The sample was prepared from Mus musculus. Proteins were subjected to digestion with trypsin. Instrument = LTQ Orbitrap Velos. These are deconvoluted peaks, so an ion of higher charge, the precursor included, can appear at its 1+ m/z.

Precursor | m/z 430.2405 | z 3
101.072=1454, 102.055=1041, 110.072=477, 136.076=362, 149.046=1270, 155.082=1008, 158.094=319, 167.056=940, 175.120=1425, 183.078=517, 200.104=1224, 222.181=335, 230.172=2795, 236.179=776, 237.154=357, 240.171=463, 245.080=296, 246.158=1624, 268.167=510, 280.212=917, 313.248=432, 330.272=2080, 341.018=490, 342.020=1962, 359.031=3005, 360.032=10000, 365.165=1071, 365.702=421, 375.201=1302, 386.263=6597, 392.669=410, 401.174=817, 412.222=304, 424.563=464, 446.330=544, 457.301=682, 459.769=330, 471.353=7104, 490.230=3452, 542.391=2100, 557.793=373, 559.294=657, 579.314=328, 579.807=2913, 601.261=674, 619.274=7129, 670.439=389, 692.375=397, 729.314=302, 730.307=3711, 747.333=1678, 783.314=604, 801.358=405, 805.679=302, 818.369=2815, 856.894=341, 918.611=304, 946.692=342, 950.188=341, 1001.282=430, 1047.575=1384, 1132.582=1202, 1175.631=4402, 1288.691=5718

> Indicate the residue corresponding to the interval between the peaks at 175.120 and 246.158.
Taking the difference yields 71.038, in agreement with alanine (A), residue mass 71.037.

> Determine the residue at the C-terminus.
Arginine, R.

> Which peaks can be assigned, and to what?
619.274	y5
471.353	b2
1175.631	y8
730.307	y6-NH3
490.230	y4
579.807	y8-NH3²⁺
818.369	y7
230.172	tag ion
542.391	b3
747.333	y6
246.158	y2
101.072	imm. Q
175.120	y1
375.201	y3
200.104	AQ internal
365.165	y6-H2O²⁺
102.055	imm. E
401.174	y7-NH3²⁺
236.179	b2²⁺
601.261	y5-H2O
424.563	parent-NH3³⁺
579.314	y8-H2O²⁺
158.094	y1-NH3
245.080	ED internal

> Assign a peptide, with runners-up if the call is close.
IK(+229.16)AQEDEAR 99%

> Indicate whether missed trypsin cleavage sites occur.
1, namely after K2.

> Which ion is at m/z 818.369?
Ion: y7. m/z: 818.369. Corresponds to the last 7 residues (AQEDEAR), charge 1+.

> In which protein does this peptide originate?
Na(+)/H(+) exchange regulatory cofactor NHE-RF2 (Nherf2, Q9JHL1), residues 216 to 224.

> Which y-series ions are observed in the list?
y1, y2, y3, y4, y5, y6, y7 and y8.